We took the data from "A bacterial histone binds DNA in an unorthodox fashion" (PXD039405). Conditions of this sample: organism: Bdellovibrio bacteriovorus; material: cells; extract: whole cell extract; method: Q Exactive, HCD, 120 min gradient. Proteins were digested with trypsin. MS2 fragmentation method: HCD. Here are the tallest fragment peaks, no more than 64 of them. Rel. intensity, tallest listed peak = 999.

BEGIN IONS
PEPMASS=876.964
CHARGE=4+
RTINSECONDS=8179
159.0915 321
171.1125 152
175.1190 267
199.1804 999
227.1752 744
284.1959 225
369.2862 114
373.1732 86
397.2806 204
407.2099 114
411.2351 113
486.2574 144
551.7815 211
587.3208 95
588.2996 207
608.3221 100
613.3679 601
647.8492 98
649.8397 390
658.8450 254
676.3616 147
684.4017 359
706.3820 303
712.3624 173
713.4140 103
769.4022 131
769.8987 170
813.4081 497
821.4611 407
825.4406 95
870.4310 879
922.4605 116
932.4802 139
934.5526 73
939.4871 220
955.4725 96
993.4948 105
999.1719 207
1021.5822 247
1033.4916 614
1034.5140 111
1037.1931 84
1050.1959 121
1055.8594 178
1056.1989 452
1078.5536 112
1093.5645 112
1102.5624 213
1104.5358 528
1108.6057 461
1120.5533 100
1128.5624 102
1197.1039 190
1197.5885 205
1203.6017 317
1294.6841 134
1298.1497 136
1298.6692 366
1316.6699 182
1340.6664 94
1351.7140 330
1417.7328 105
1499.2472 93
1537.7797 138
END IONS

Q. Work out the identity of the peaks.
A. imm. W (159.0915), internal-IG (171.1125), y1 (175.1190), a2 (199.1804), b2 (227.1752), internal-LIG (284.1959), a4 (369.2862), internal-GISD (373.1732), b4 (397.2806), y7^2 (411.2351), y5 (613.3679), y11^2 (647.8492), y12^2 (676.3616), y6 (684.4017), y13^2 (769.4022), y13^2+i (769.8987), y7 (821.4611), y8 (934.5526), y26^3 (999.1719), y9 (1021.5822), y28^3 (1055.8594), y28^3+i (1056.1989), y29^3 (1093.5645), y10 (1108.6057), y19^2 (1128.5624), y20^2 (1197.1039), y11 (1294.6841), y23^2 (1340.6664), y12 (1351.7140), y13 (1537.7797)

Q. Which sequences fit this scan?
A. LLIGISDISSLHTFVNQEWGWSSLHAPLLDR [firm]

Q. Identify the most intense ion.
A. The ion a2 gives the peak at m/z 199.1804; it corresponds to the first 2 residues (LL), charge 1+, minus CO.

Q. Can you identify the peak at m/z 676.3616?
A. m/z 676.3616, ion y12^2, the last 12 residues (GWSSLHAPLLDR), charge 2+.

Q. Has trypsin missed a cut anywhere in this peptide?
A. Missed cleavages: none.